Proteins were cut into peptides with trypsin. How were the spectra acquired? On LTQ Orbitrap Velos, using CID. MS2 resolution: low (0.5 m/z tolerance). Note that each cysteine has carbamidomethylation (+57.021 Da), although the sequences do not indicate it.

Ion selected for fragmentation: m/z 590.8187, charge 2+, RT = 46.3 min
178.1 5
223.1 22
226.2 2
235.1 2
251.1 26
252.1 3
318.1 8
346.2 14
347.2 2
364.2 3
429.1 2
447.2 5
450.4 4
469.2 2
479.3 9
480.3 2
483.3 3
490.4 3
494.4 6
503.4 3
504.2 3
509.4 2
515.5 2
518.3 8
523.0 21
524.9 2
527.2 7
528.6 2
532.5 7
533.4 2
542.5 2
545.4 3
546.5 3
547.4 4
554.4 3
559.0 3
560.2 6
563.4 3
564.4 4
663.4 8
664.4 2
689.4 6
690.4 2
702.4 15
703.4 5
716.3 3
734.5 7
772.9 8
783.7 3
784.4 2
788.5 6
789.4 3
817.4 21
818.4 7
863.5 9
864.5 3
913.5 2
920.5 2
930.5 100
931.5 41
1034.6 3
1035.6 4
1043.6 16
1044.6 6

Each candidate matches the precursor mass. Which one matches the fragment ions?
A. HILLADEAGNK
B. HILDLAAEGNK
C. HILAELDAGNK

Answer: B

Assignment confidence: secure
Peak annotations: y_9 930.5, y_9 isotope 931.5, b_2 251.1, a_2 223.1, y_8 817.4, y_10 1043.6, y_7 702.4, b_3-H2O 346.2, b_4 479.3, b_8 863.5, y_5 518.3, b_6 663.4, y_3 318.1, b_7 734.5, y_8 isotope 818.4, y_10 isotope 1044.6, y_4 447.2, y_7 isotope 703.4, a_5 564.4, b_8 isotope 864.5, b_3 364.2, b_10 1034.6, b_6 isotope 664.4, y_9-NH3 913.5, b_4 isotope 480.3, b_9 920.5